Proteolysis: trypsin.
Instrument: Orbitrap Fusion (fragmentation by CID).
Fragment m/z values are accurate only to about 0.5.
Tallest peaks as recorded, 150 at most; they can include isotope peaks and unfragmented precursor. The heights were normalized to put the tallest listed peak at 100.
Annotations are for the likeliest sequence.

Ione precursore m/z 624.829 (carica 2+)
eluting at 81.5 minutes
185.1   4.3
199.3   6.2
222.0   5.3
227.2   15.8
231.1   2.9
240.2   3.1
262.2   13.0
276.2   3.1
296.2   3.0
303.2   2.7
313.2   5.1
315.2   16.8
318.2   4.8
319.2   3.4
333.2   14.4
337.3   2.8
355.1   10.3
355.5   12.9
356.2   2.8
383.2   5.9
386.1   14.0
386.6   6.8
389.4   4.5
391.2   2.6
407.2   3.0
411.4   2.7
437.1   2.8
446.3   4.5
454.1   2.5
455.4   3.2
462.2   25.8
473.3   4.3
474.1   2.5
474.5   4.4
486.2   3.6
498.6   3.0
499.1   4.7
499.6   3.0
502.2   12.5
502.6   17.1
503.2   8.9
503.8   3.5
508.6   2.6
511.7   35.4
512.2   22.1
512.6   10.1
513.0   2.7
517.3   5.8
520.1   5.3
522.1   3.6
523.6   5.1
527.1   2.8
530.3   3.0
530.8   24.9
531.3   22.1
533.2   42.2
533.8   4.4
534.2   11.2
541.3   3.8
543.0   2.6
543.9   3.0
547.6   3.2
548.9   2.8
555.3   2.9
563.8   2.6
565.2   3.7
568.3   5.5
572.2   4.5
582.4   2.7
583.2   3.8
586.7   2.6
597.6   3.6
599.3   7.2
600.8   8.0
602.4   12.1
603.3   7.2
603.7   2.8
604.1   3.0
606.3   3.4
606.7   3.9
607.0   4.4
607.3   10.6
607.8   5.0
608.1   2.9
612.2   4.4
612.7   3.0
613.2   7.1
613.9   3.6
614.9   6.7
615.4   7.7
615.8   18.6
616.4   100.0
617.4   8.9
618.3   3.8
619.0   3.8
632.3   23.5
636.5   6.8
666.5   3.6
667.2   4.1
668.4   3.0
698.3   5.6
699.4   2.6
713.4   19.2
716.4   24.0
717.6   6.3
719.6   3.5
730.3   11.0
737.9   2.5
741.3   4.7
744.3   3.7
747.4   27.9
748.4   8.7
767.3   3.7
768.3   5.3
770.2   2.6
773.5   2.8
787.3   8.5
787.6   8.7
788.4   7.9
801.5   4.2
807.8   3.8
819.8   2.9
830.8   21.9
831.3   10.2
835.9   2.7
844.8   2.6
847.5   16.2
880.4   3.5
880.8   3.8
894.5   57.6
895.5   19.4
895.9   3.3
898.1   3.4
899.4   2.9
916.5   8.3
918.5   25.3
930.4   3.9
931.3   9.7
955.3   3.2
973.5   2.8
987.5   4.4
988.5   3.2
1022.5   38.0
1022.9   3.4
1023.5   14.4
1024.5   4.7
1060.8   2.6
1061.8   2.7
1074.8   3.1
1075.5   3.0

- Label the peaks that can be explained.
  199.3 (a2), 227.2 (b2), 262.2 (y2), 315.2 (y3-H2O), 333.2 (y3), 337.3 (b3-H2O), 462.2 (y4), 502.2 (b4), 511.7 (y9++), 533.2 (y5), 599.3 (b5-H2O), 615.8 (precursor-H2O++), 632.3 (y6), 716.4 (b6), 730.3 (y7-NH3), 747.4 (y7), 748.4 (y7 13C), 787.3 (b7), 894.5 (y8), 895.5 (y8 13C), 899.4 (b8-NH3), 916.5 (b8), 987.5 (b9), 988.5 (b9 13C), 1022.5 (y9)

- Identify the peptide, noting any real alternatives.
    LLQFDVAEASR (99%)